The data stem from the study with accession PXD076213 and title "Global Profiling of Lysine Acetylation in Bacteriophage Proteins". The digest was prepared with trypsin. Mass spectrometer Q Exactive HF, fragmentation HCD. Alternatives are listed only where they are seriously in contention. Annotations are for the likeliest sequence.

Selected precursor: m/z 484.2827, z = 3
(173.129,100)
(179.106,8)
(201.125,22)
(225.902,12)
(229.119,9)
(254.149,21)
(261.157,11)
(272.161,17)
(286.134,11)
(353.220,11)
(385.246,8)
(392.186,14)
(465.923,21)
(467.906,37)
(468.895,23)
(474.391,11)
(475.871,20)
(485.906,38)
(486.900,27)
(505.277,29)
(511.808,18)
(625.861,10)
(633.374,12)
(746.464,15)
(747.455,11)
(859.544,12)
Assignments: 261.157 y2 +NK | 505.277 y4 +PF | 633.374 y5 +K | 746.464 y6 +I | 859.544 y7 +L | 511.808 y8^2+ +Y | 625.861 y10^2+ +LD | 201.125 b2 +TV | 173.129 a2 | 229.119 internal LD | 392.186 internal LDY
Candidate peptides: {"TVLDYLIKPFNK": "50%", "TVLDYLLKPFNK": "50%"}
These differ only by I and L, which have the same mass.